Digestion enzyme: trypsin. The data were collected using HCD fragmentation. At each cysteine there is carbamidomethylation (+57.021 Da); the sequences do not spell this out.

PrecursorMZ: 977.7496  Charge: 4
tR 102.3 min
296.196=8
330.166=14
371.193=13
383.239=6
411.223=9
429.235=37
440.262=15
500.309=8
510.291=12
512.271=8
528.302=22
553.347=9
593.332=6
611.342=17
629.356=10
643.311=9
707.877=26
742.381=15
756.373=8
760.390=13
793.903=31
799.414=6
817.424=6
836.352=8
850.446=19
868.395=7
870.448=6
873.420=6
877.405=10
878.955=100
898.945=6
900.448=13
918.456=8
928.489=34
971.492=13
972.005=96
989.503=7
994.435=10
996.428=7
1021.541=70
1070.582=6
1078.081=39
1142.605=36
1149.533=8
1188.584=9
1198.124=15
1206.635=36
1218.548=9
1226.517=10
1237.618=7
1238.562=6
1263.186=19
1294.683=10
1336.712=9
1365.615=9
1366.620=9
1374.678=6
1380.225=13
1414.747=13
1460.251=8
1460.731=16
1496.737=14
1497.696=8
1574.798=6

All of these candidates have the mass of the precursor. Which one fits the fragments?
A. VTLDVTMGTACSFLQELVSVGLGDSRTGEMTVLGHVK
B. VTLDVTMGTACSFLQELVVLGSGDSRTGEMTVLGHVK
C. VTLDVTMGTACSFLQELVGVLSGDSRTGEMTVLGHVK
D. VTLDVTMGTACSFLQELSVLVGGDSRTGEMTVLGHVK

A: VTLDVTMGTACSFLQELVSVGLGDSRTGEMTVLGHVK. Matched fragment ions of the b and y series: 28 for A, 26 for B, 26 for C and 26 for D.

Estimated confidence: firm
Assigned peaks: y3 at 383.24 | y4 at 440.26 | y5 at 553.35 | y10 at 1070.58 | y13 at 1414.75 | y13++ at 707.88 | y15++ at 793.90 | y16++ at 850.45 | y17++ at 878.96 | y18++ at 928.49 | y19++ at 972.01 | y20++ at 1021.54 | y21++ at 1078.08 | y22++ at 1142.61 | y23++ at 1206.64 | y24++ at 1263.19 | y25++ at 1336.71 | y26++ at 1380.23 | y27++ at 1460.25 | y30++ at 1574.80 | b4 at 429.24 | b5 at 528.30 | b6 at 629.36 | b7 at 760.39 | b8 at 817.42 | b9 at 918.46 | b10 at 989.50 | b11 at 1149.53 | y17-NH3++ at 870.45 | y23-NH3++ at 1198.12 | b3-H2O at 296.20 | b4-H2O at 411.22 | b5-H2O at 510.29 | b6-H2O at 611.34 | b7-H2O at 742.38 | b8-H2O at 799.41 | b9-H2O at 900.45 | b10-H2O at 971.49 | b12-H2O at 1218.55 | b13-H2O at 1365.62 | a5 at 500.31 | internal TLD at 330.17 | internal LQE at 371.19 | b13-H2O 13C at 1366.62